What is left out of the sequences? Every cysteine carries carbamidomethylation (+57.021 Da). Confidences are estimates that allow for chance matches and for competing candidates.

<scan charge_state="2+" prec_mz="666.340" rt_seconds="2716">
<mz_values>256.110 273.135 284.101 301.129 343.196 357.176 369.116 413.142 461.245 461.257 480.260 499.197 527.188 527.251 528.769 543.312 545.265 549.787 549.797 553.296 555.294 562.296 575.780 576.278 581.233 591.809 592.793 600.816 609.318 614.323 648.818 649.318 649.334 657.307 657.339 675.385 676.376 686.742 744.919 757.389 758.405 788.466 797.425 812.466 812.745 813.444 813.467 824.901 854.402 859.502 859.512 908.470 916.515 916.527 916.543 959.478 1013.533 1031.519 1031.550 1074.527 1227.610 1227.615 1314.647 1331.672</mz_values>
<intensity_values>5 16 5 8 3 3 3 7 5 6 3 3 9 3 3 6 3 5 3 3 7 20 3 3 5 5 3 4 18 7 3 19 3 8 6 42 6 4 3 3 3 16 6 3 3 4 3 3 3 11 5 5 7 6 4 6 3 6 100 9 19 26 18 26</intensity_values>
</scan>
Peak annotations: 1031.550 is y9+, 675.385 is y5+, 1331.672 is p+, 562.296 is y4+, 609.318 is y10++, 273.135 is a2+, 788.466 is y6+, 859.502 is y7+, 527.188 is b5-NH3+, 657.307 is b6+, 301.129 is b2+, 916.527 is y8+, 461.257 is y3+, 657.339 is p-H2O++, 284.101 is b2-NH3+, 1013.533 is y9-H2O+, 854.402 is b8-NH3+, 357.176 is N[Deamidated]GAI internal, 545.265 is y4-NH3+
Leading candidate: NWN[Deamidated]GAILTWQK
Match confidence: near certain
Cleavages seen: 8 of 10
Measured neutral mass: 1330.665 Da
Residues the ladder does not order: W9-K11

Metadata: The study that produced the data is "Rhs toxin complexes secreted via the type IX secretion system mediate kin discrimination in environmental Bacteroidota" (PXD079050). The sample under study is from Chryseobacterium nematophagum. Conditions of this sample: material: culture supernatant (secreted proteins); genotype: wild type; time: overnight culture; extract: TCA precipitation. Protein digestion was performed with trypsin. Instrument used: timsTOF HT.